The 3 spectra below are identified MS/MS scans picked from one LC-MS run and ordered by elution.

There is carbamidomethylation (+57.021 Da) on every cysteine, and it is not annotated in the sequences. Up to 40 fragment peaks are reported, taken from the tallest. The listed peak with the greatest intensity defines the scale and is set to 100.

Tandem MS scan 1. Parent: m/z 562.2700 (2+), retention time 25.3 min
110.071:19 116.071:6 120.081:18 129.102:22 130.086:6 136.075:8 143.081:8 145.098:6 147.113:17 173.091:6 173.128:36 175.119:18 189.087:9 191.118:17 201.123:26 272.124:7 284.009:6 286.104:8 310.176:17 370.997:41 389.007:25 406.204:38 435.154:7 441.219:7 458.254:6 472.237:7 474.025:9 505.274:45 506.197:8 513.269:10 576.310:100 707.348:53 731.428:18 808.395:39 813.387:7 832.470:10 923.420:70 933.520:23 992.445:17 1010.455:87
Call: ISDTMAVSGSR
Estimated confidence: highly likely, 90%
Monoisotopic mass: 1122.5339 Da
Ion assignments:
110.071 19 ?
116.071 6 ?
120.081 18 ?
129.102 22 ?
130.086 6 ?
136.075 8 ?
143.081 8 ?
145.098 6 ?
147.113 17 ?
173.091 6 ?
173.128 36 a2
175.119 18 y1
189.087 9 ?
191.118 17 ?
201.123 26 b2
272.124 7 ?
284.009 6 ?
286.104 8 ?
310.176 17 ?
370.997 41 ?
389.007 25 ?
406.204 38 y4
435.154 7 internal-SDTM
441.219 7 ?
458.254 6 ?
472.237 7 ?
474.025 9 ?
505.274 45 y5
506.197 8 ?
513.269 10 ?
576.310 100 y6
707.348 53 y7
731.428 18 ?
808.395 39 y8
813.387 7 ?
832.470 10 ?
923.420 70 y9
933.520 23 ?
992.445 17 y10-H2O
1010.455 87 y10

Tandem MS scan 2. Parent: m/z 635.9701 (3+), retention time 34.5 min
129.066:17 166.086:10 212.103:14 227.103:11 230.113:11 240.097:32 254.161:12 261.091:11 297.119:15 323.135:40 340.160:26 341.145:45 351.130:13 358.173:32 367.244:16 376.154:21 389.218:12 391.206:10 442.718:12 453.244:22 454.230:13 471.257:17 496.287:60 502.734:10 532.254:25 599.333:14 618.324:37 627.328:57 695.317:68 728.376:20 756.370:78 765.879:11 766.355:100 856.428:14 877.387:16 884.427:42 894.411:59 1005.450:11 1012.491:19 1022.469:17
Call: RPLEMEQQQAYRPEM
Estimated confidence: almost certain, 99%
Monoisotopic mass: 1904.8873 Da
Ion assignments:
129.066 17 ?
166.086 10 ?
212.103 14 ?
227.103 11 internal-PE
230.113 11 ?
240.097 32 ?
254.161 12 b2
261.091 11 y2-H2O
297.119 15 ?
323.135 40 ?
340.160 26 ?
341.145 45 ?
351.130 13 ?
358.173 32 ?
367.244 16 b3
376.154 21 y3
389.218 12 ?
391.206 10 internal-AYR
442.718 12 b7++
453.244 22 ?
454.230 13 ?
471.257 17 ?
496.287 60 b4
502.734 10 y8-H2O++
532.254 25 y4
599.333 14 a5
618.324 37 ?
627.328 57 b5
695.317 68 y5
728.376 20 a6
756.370 78 b6
765.879 11 b12++
766.355 100 y6
856.428 14 a7
877.387 16 y7-NH3
884.427 42 b7
894.411 59 y7
1005.450 11 y8-NH3
1012.491 19 b8
1022.469 17 y8

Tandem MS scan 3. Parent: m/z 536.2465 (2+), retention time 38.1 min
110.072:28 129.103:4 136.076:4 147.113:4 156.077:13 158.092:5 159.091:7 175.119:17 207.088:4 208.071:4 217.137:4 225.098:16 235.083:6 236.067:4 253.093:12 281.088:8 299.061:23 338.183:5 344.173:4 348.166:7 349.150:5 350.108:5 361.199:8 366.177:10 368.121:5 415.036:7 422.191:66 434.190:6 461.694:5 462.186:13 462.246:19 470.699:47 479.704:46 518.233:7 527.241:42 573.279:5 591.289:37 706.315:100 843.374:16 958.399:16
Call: LN(deam)HDETWR
Estimated confidence: almost certain, 99%
Monoisotopic mass: 1070.4781 Da
Ion assignments:
110.072 28 immonium H
129.103 4 ?
136.076 4 ?
147.113 4 ?
156.077 13 ?
158.092 5 y1-NH3
159.091 7 immonium W
175.119 17 y1
207.088 4 ?
208.071 4 ?
217.137 4 ?
225.098 16 internal-N(deam)H-CO
235.083 6 ?
236.067 4 ?
253.093 12 internal-N(deam)H
281.088 8 ?
299.061 23 ?
338.183 5 a3
344.173 4 y2-NH3
348.166 7 b3-H2O
349.150 5 b3-NH3
350.108 5 ?
361.199 8 y2
366.177 10 b3
368.121 5 internal-N(deam)HD
415.036 7 ?
422.191 66 y6++
434.190 6 ?
461.694 5 ?
462.186 13 ?
462.246 19 y3
470.699 47 y7-H2O++
479.704 46 y7++
518.233 7 ?
527.241 42 parent-H2O++
573.279 5 y4-H2O
591.289 37 y4
706.315 100 y5
843.374 16 y6
958.399 16 y7

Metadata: The sample was prepared from Homo sapiens. Fragmentation: HCD.